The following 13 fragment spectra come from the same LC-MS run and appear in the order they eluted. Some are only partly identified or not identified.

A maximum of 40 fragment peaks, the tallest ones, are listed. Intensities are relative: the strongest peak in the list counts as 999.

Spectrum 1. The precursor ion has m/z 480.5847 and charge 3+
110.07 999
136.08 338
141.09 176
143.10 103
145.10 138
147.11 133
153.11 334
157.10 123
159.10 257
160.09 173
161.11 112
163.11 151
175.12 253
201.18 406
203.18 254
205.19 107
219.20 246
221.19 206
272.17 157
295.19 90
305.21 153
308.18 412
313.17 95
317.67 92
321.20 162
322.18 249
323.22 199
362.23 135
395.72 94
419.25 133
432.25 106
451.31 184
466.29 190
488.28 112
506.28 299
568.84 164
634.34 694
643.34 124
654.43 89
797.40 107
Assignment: (itraq8)-SNQYSFPHR
Est. probability: 80%
Other contenders: n/a
Ion assignments: immonium H (110.07) | immonium Y (136.08) | y1 (175.12) | y5-H2O²⁺ (313.17) | y5²⁺ (322.18) | b2-H2O (488.28) | b2 (506.28) | b3 (634.34) | y5 (643.34) | b4 (797.40)

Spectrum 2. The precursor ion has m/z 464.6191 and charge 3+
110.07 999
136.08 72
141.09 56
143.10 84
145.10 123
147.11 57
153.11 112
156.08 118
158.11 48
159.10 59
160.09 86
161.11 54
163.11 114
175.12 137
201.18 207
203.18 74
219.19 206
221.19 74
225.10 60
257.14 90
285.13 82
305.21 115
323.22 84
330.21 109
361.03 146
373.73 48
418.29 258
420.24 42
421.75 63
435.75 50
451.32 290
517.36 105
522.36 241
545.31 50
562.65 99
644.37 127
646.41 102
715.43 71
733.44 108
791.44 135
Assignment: (itraq8)-LVESHAK(itraq8)
Est. probability: 99%
Other contenders: n/a
PTMs: an iTRAQ 8-plex tag on the N-terminus and an iTRAQ 8-plex tag on K7 | Bonds covered: 6 of 6 | Organism: Penaeus vannamei | Residues the ladder does not order: none
Ion assignments: immonium H (110.07) | internal SH (225.10) | y3²⁺ (330.21) | y4²⁺ (373.73) | b1 (418.29) | b5²⁺ (435.75) | y1 (451.32) | b2 (517.36) | y2 (522.36) | b3 (646.41) | b4-H2O (715.43) | b4 (733.44)

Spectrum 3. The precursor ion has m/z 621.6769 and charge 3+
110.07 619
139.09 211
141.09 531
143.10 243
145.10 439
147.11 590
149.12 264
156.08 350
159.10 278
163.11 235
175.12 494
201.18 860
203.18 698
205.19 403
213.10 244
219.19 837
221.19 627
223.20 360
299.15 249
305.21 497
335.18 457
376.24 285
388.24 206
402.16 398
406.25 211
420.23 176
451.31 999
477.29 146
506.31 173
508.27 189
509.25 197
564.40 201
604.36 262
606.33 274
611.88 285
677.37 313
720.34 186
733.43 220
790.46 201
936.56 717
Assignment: (itraq8)-DGENLSQHNIK(itraq8)
Est. probability: 90%
Other contenders: n/a
PTMs: an iTRAQ 8-plex tag on the N-terminus and an iTRAQ 8-plex tag on K11 | Bonds covered: 4 of 10 | Organism: Penaeus vannamei | Residues the ladder does not order: G2-N4, L5-N9
Ion assignments: immonium H (110.07) | b1 (420.23) | y1 (451.31) | y2 (564.40) | b4 (720.34)

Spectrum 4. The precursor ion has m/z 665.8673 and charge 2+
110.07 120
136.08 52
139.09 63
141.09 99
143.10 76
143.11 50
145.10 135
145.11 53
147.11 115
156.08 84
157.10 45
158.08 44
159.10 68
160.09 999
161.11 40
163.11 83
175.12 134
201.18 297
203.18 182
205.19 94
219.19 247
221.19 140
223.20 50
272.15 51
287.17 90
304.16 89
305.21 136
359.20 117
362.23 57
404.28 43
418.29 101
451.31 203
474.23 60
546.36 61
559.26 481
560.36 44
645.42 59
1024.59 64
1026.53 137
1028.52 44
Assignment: (itraq8)-GLAVPDDSPR
Est. probability: 90%
Other contenders: n/a
PTMs: an iTRAQ 8-plex tag on the N-terminus | Bonds covered: 6 of 9 | Organism: Penaeus vannamei | Residues the ladder does not order: L2-A3, P5-D6, S8-P9
Ion assignments: y1 (175.12) | y3 (359.20) | b1 (362.23) | y4 (474.23) | b3 (546.36) | b4 (645.42)

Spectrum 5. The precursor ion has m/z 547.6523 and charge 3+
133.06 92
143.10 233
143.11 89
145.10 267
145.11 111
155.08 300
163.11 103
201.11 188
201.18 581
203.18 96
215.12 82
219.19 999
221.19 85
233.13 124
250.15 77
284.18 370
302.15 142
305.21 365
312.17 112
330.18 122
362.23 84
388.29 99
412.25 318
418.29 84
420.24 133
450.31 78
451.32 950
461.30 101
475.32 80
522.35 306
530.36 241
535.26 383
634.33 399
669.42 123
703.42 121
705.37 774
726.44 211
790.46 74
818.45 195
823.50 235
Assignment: (itraq8)-DDVALPGFAK(itraq8)
Est. probability: 99%
Other contenders: n/a
PTMs: an iTRAQ 8-plex tag on the N-terminus and an iTRAQ 8-plex tag on K10 | Bonds covered: 9 of 9 | Residues the ladder does not order: none
Ion assignments: internal PG (155.08) | internal PGF (302.15) | whole tag (305.21) | y5²⁺ (412.25) | b1 (420.24) | y1 (451.32) | y2 (522.35) | b2 (535.26) | b3 (634.33) | y3 (669.42) | b4 (705.37) | y4 (726.44) | a5 (790.46) | b5 (818.45) | y5 (823.50)

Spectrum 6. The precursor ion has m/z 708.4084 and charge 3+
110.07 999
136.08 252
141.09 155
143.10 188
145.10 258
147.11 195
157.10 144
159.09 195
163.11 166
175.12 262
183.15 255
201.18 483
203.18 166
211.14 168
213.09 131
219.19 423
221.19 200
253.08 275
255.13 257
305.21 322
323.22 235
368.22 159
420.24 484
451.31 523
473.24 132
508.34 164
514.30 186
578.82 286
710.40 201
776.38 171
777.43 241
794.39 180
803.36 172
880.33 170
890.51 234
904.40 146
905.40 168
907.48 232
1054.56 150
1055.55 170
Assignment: (itraq8)-DPIFIHEIQFAGK(itraq8)
Est. probability: 99%
Other contenders: n/a
PTMs: an iTRAQ 8-plex tag on the N-terminus and an iTRAQ 8-plex tag on K13 | Bonds covered: 7 of 12 | Organism: Penaeus vannamei | Residues the ladder does not order: P2-F4, I8-A11
Ion assignments: immonium H (110.07) | whole tag (305.21) | b1 (420.24) | y1 (451.31) | y2 (508.34) | b6²⁺ (514.30) | b7²⁺ (578.82) | b4 (777.43) | b5 (890.51)

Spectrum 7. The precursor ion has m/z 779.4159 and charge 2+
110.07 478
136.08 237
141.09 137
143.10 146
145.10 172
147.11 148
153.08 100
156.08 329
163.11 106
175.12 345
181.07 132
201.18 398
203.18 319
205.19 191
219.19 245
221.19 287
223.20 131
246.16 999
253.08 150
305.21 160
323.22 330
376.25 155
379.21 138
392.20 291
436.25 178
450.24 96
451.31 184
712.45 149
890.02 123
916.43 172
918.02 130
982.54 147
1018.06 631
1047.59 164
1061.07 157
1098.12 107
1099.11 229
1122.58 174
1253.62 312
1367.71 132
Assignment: (itraq8)-MTSELLEFQR
Est. probability: 90%
Other contenders: n/a
PTMs: an iTRAQ 8-plex tag on the N-terminus | Bonds covered: 3 of 9 | Organism: Penaeus vannamei | Residues the ladder does not order: T2-E7, F8-Q9
Ion assignments: y1 (175.12) | b1 (436.25) | y3 (450.24) | y9 (1122.58)

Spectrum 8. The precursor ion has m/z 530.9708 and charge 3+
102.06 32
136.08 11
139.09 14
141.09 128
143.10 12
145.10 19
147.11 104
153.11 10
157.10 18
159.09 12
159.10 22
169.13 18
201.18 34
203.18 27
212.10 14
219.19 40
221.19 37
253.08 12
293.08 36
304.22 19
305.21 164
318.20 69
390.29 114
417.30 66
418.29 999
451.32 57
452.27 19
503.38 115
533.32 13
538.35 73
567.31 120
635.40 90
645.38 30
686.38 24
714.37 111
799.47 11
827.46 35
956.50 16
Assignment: (itraq8)-FDFLEPSK(itraq8)
Est. probability: 99%
Other contenders: n/a
PTMs: an iTRAQ 8-plex tag on the N-terminus and an iTRAQ 8-plex tag on K8 | Bonds covered: 6 of 7 | Organism: Penaeus vannamei | Residues the ladder does not order: F1-D2
Ion assignments: immonium E (102.06) | y3²⁺ (318.20) | y1 (451.32) | y2 (538.35) | b2 (567.31) | y3 (635.40) | a3 (686.38) | b3 (714.37) | b4 (827.46) | b5 (956.50)

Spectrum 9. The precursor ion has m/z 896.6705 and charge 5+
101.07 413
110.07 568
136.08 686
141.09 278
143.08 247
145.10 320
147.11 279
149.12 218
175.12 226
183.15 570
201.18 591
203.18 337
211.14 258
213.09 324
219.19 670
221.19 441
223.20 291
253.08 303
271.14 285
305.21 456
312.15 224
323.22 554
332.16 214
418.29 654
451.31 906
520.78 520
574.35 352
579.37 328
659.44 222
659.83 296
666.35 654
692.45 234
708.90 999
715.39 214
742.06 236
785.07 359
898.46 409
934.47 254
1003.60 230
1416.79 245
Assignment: (itraq8)-FAVANK(itraq8)DDFQHDLNEYGLDYVPGDK(itraq8)PVIC(cam)AR
Est. probability: 90%
Other contenders: n/a
PTMs: an iTRAQ 8-plex tag on the N-terminus, an iTRAQ 8-plex tag on K6, an iTRAQ 8-plex tag on K25 and carbamidomethylation on C29 | Bonds covered: 8 of 30 | Organism: Penaeus vannamei | Residues the ladder does not order: F1-D12, L13-N14, Y16-D19, Y20-V21, P22-D24, P26-A30
Ion assignments: immonium Q (101.07) | immonium H (110.07) | immonium Y (136.08) | y1 (175.12) | y7²⁺ (574.35) | b12³⁺ (666.35) | y10²⁺ (708.90) | y6 (715.39) | b14³⁺ (742.06) | b15³⁺ (785.07) | b19³⁺ (934.47) | y10 (1416.79)

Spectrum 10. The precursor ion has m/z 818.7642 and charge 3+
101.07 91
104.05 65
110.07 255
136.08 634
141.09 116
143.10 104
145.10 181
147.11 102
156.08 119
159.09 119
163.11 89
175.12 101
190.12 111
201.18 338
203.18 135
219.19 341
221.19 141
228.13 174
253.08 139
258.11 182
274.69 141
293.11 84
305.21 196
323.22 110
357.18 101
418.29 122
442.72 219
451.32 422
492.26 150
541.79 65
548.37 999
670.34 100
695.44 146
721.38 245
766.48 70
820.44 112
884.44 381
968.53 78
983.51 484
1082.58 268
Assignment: (itraq8)-SNSQYVVQEFSDAFPK(itraq8)
Est. probability: 99%
Other contenders: n/a
PTMs: an iTRAQ 8-plex tag on the N-terminus and an iTRAQ 8-plex tag on K16 | Bonds covered: 9 of 15 | Organism: Penaeus vannamei | Residues the ladder does not order: S1-Q4, Q8-F10, S11-D12
Ion assignments: immonium Q (101.07) | immonium Y (136.08) | internal VQ (228.13) | internal QE (258.11) | y2²⁺ (274.69) | internal VQE (357.18) | y1 (451.32) | y2 (548.37) | y3 (695.44) | b4 (721.38) | y4 (766.48) | b5 (884.44) | y6 (968.53) | b6 (983.51) | b7 (1082.58)

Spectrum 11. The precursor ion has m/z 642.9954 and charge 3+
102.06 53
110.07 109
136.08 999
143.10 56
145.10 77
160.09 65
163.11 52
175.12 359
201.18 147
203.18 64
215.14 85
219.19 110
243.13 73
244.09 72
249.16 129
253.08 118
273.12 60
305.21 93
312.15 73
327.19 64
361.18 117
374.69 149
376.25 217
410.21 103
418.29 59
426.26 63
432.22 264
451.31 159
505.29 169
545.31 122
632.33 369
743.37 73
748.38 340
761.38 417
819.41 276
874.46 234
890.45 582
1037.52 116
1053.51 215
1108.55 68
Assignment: (itraq8)-AEQDAAYLESLAADR
Est. probability: 99%
Other contenders: n/a
PTMs: an iTRAQ 8-plex tag on the N-terminus | Bonds covered: 11 of 14 | Organism: Penaeus vannamei | Residues the ladder does not order: Q3-D4, S10-L11, A13-D14
Ion assignments: immonium E (102.06) | immonium Y (136.08) | y1 (175.12) | internal LE-CO (215.14) | internal LE (243.13) | internal QD (244.09) | y2-NH3 (273.12) | whole tag (305.21) | y3 (361.18) | b1 (376.25) | y4 (432.22) | b2 (505.29) | y6 (632.33) | y7-H2O (743.37) | b4 (748.38) | y7 (761.38) | b5 (819.41) | y8 (874.46) | b6 (890.45) | y9 (1037.52) | b7 (1053.51) | y10 (1108.55)

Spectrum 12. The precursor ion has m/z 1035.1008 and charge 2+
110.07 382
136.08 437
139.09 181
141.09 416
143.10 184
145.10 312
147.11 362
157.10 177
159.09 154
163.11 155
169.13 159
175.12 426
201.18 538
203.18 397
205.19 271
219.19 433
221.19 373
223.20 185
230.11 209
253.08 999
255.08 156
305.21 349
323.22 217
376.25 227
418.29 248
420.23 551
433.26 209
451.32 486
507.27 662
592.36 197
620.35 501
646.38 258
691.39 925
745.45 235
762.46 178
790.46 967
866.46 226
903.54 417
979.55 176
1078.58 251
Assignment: (itraq8)-SDISELEVNILTK(itraq8)
Est. probability: 90%
Other contenders: n/a
PTMs: an iTRAQ 8-plex tag on the N-terminus and an iTRAQ 8-plex tag on K13 | Bonds covered: 3 of 12 | Organism: Penaeus vannamei | Residues the ladder does not order: S1-D2, S4-T12
Ion assignments: y1 (451.32) | b2 (507.27) | a3 (592.36) | b3 (620.35)

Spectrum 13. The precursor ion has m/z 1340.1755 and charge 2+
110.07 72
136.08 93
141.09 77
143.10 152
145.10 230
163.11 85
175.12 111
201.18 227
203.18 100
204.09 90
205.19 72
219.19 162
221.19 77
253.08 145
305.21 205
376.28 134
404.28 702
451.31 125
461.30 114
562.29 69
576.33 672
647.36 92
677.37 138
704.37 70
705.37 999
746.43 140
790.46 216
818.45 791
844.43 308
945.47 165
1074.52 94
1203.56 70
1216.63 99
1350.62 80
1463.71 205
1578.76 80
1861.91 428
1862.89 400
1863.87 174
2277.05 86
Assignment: (itraq8)-VGDEIPSVDLFEETPANSVNSR
Est. probability: 99%
Other contenders: n/a
PTMs: an iTRAQ 8-plex tag on the N-terminus | Bonds covered: 14 of 21 | Organism: Penaeus vannamei | Residues the ladder does not order: P6-V8, P15-N17, S18-S21
Ion assignments: y1 (175.12) | whole tag (305.21) | a1 (376.28) | b1 (404.28) | b2 (461.30) | y5 (562.29) | b3 (576.33) | a4 (677.37) | b4 (705.37) | a5 (790.46) | b5 (818.45) | y8 (844.43) | y9 (945.47) | y10 (1074.52) | y11 (1203.56) | b9 (1216.63) | y12 (1350.62) | y13 (1463.71) | y14 (1578.76) | y17 (1861.91)

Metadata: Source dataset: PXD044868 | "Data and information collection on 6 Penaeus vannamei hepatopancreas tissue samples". Taxonomy: Penaeus vannamei. Recorded for this sample: material: hepatopancreas; treatment: white spot syndrome virus infection; time: 12 h post infection. Protein cleavage by trypsin. MS used: Q Exactive HF.